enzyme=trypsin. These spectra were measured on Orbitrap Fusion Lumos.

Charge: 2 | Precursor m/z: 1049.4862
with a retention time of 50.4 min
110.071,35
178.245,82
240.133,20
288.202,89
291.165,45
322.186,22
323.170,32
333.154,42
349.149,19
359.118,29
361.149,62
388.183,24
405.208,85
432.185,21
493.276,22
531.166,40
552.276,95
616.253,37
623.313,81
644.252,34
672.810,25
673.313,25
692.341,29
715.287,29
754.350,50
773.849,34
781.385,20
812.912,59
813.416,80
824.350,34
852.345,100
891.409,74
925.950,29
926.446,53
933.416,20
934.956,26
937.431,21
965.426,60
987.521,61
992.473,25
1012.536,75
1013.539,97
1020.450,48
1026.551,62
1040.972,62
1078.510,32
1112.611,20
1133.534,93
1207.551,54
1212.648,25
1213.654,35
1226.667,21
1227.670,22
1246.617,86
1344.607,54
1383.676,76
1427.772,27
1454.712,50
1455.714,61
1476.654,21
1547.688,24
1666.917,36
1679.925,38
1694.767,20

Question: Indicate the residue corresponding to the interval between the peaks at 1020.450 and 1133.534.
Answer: Measured gap 113.084 versus residue mass 113.084: a match to leucine or isoleucine (L/I).

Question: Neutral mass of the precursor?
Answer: Using (m/z − 1.00728) × 2, the mass is 2096.958 Da.

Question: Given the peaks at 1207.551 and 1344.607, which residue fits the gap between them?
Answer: The spacing of 137.056 matches histidine (H), whose residue mass is 137.059.

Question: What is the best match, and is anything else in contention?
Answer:
#1 DDQDGLAHLLEHMAFNGSK, 99%

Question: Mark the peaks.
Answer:
ion	m/z
y3	291.165
y4	405.208
y5	552.276
y6	623.313
y7	754.350
y8	891.409
y9	1020.450
y10	1133.534
y11	1246.617
y12	1383.676
y12^2	692.341
y13	1454.712
y15^2	812.912
b3	359.118
b5	531.166
b6	644.252
b7	715.287
b8	852.345
b9	965.426
b10	1078.510
b11	1207.551
b12	1344.607
b12^2	672.810
b14^2	773.849
y4-NH3	388.183
a6	616.253
a8	824.350
a9	937.431
precursor-NH3^2	1040.972
int LAH	322.186
int AFN	333.154
int HLLE	493.276
Imm-H	110.071
b12^2 M+1	673.313
y15^2 M+1	813.416
y13 M+1	1455.714